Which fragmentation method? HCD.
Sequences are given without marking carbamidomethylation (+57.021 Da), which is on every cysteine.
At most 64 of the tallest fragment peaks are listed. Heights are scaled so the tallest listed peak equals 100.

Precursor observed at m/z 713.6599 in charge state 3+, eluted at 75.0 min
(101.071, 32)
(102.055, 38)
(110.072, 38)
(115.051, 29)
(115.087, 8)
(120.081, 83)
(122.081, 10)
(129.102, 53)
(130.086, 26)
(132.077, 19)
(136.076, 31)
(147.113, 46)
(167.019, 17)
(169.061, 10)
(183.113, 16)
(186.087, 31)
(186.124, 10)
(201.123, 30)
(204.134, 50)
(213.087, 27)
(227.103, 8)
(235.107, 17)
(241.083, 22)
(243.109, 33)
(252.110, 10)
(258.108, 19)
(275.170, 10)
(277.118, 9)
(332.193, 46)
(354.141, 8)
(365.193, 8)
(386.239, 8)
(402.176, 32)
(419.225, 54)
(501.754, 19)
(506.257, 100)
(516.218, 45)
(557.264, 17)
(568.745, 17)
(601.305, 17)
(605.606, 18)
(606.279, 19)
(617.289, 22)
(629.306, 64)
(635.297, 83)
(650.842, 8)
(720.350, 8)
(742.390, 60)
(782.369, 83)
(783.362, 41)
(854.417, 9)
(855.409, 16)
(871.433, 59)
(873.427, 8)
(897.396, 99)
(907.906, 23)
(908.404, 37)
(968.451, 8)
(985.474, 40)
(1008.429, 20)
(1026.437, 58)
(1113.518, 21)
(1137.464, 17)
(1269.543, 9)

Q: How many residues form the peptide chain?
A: Residue count: 20.

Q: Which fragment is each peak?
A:
mz,ion
147.113,y1 +K
204.134,y2 +G
275.170,y3 +A
332.193,y4 +G
419.225,y5 +S
506.257,y6 +S
635.297,y7 +E
782.369,y8 +F
897.396,y9 +D
1026.437,y10 +E
402.176,b3 +TYH
516.218,b4 +N
629.306,b5 +L
742.390,b6 +L
871.433,b7 +E
985.474,b9 +GG
557.264,b10^2 +Q
129.102,y1-H2O
130.086,y1-NH3
186.124,y2-H2O
617.289,y7-H2O
1008.429,y10-H2O
1137.464,y11-NH3
568.745,y11-H2O^2
968.451,b9-NH3
601.305,a5
115.051,internal GG
186.087,internal GQ
243.109,internal GGQ
252.110,internal HN
258.108,internal QE
277.118,internal FE
365.193,internal HNL
101.071,imm(Q)
102.055,imm(E)
110.072,imm(H)
120.081,imm(F)
136.076,imm(Y)

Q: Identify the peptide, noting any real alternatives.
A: TYHNLLEGGQEDFESSGAGK, 99%

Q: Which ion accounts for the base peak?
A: That's y6 at m/z 506.257, in other words the last 6 residues (SSGAGK), charge 1+.

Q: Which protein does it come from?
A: Keratin, type I cytoskeletal 9 (KRT9, P35527), residues 453 to 472.

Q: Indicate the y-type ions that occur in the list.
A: y1, y2, y3, y4, y5, y6, y7, y8, y9 and y10.

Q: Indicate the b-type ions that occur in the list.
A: b3, b4, b5, b6, b7, b9 and b10.